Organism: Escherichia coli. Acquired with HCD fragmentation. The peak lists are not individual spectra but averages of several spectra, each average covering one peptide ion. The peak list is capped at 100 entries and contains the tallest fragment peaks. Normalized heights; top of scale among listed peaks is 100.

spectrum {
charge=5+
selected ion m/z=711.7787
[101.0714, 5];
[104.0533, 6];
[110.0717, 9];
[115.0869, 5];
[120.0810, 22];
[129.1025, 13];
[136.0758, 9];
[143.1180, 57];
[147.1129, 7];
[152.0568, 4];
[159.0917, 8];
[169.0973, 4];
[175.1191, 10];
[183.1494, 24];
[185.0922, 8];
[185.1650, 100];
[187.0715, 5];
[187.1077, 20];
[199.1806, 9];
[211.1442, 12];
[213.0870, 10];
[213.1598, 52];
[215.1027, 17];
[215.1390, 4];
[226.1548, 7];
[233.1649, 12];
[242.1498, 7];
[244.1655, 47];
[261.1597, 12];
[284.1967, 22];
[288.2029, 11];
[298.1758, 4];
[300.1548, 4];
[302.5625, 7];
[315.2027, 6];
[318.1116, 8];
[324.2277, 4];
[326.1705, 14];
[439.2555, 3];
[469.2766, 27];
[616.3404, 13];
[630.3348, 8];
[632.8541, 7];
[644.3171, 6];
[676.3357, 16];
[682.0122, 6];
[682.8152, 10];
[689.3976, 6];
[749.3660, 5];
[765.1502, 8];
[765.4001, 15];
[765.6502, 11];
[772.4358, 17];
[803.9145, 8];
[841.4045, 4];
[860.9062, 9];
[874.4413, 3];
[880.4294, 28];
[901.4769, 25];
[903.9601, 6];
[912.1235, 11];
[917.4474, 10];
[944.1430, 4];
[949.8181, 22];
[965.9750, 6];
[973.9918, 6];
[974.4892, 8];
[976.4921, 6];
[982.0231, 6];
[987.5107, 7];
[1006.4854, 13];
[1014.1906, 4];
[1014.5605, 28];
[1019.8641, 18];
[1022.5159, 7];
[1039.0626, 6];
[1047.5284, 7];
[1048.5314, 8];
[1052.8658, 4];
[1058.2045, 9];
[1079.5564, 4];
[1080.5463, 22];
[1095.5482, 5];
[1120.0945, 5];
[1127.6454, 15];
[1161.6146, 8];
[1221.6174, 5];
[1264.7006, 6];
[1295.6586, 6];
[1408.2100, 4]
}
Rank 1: IVAVDPILNDEHYINNKNDLHLIEGVFPQPK [confident]
Modified residues: none | Intensity explained: 61% | Cleavages seen: 19 of 30
Ions assigned:
m/z 101.07: Imm-Q
m/z 110.07: Imm-H
m/z 120.08: Imm-F
m/z 129.10: y1-H2O
m/z 136.08: Imm-Y
m/z 147.11: y1
m/z 183.15: int. PI-CO
m/z 185.09: int. DP-CO
m/z 185.17: a2
m/z 187.07: int. EG
m/z 187.11: int. VD-CO
m/z 211.14: int. PI
m/z 213.09: int. DP
m/z 213.16: b2
m/z 215.10: int. VD
m/z 226.15: y2-H2O
m/z 244.17: y2
m/z 284.20: b3
m/z 300.15: int. IEG
m/z 324.23: int. PIL
m/z 326.17: int. DPI
m/z 439.26: int. DPIL
m/z 469.28: y4
m/z 616.34: y5
m/z 632.85: y11++
m/z 689.40: y12++
m/z 772.44: y7
m/z 901.48: y8
m/z 912.12: y23+++
m/z 949.82: y24+++
m/z 982.02: y17++
m/z 987.51: y25+++
m/z 1014.56: y9
m/z 1019.86: y26+++
m/z 1058.20: y27+++
m/z 1080.55: b19-H2O++
m/z 1120.09: y19++
m/z 1127.65: y10
m/z 1161.61: b11-H2O
m/z 1264.70: y11